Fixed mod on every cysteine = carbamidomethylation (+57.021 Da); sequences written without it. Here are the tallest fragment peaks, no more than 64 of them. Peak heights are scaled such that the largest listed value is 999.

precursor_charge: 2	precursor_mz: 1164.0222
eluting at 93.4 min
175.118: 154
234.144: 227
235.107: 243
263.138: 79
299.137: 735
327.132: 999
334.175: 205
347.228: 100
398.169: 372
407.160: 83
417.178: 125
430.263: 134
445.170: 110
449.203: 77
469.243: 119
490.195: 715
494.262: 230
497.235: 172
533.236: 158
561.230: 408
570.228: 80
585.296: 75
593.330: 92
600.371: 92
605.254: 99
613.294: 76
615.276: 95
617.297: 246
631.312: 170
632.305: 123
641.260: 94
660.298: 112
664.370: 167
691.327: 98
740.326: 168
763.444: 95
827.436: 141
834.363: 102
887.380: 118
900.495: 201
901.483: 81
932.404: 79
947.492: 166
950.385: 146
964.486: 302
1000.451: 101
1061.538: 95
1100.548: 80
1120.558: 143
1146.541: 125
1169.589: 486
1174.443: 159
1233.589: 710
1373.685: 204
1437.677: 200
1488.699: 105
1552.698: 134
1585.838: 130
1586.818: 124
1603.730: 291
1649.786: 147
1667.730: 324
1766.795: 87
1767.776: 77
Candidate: YYYAVN[Deamidated]DGFPGDHYAVM[Oxidation]ISK (firm, 99%)
Modifications: deamidation on N6 and oxidation on M17
Calculated mass: 2326.0252 Da
Mass error: +2.0 ppm
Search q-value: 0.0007
Residues whose order the peaks leave open: G8-F9, P10-D12, S19-K20
Explained peaks:
175.118: 154 ?
234.144: 227 y2
235.107: 243 int(YA)
263.138: 79 ?
299.137: 735 a2
327.132: 999 b2
334.175: 205 int(YAV)
347.228: 100 y3
398.169: 372 int(YYA)
407.160: 83 ?
417.178: 125 int(DGFP)
430.263: 134 y4-CH4SO
445.170: 110 ?
449.203: 77 int(YAVN[Deamidated])
469.243: 119 ?
490.195: 715 b3
494.262: 230 y4
497.235: 172 int(YYAV)
533.236: 158 a4
561.230: 408 b4
570.228: 80 int(PGDHY)
585.296: 75 y11-CH4SO²⁺
593.330: 92 y5
600.371: 92 y6-CH4SO
605.254: 99 ?
613.294: 76 ?
615.276: 95 ?
617.297: 246 y11²⁺
631.312: 170 ?
632.305: 123 a5
641.260: 94 int(PGDHYA)
660.298: 112 b5
664.370: 167 y6
691.327: 98 ?
740.326: 168 ?
763.444: 95 ?
827.436: 141 y7
834.363: 102 y15²⁺
887.380: 118 ?
900.495: 201 y8-CH4SO
901.483: 81 ?
932.404: 79 ?
947.492: 166 ?
950.385: 146 ?
964.486: 302 y8
1000.451: 101 ?
1061.538: 95 ?
1100.548: 80 ?
1120.558: 143 ?
1146.541: 125 ?
1169.589: 486 y11-CH4SO
1174.443: 159 ?
1233.589: 710 y11
1373.685: 204 y13-CH4SO
1437.677: 200 y13
1488.699: 105 y14-CH4SO
1552.698: 134 y14
1585.838: 130 ?
1586.818: 124 ?
1603.730: 291 y15-CH4SO
1649.786: 147 ?
1667.730: 324 y15
1766.795: 87 y16
1767.776: 77 ?

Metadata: Enzymatic digestion was performed using trypsin. Instrument: Q Exactive Plus, HCD.